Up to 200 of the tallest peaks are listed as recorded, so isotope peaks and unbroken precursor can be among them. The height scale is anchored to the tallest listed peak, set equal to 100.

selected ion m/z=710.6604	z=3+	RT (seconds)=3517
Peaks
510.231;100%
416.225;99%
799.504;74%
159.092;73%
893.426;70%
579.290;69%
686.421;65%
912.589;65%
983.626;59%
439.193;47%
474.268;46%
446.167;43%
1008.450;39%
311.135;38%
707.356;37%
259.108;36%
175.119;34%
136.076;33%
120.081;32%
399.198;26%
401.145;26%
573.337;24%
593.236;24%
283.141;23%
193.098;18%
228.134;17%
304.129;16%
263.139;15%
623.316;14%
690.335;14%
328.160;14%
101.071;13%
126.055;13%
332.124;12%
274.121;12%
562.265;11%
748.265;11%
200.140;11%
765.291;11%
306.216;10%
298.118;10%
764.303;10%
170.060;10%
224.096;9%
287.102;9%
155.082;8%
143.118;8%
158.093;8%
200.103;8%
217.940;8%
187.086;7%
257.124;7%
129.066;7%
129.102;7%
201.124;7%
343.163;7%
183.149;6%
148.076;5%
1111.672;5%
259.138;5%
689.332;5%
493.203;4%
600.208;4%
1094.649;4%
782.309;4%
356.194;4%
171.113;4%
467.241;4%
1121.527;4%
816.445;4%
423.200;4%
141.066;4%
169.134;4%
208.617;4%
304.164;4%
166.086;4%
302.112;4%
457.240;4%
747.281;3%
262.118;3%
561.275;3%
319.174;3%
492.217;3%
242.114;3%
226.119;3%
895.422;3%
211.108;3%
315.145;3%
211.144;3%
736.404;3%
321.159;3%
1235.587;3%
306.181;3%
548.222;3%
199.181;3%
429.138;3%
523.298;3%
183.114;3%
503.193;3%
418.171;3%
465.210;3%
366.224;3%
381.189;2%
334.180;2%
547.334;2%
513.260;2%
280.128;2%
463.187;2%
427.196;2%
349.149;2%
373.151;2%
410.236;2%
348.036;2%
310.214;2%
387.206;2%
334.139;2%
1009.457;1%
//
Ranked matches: none found

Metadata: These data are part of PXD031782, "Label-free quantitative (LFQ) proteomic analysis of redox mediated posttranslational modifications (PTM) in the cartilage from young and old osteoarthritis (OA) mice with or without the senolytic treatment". The analysed material came from Mus musculus. Enzymatic digestion was performed using trypsin. These spectra were measured on Q Exactive HF.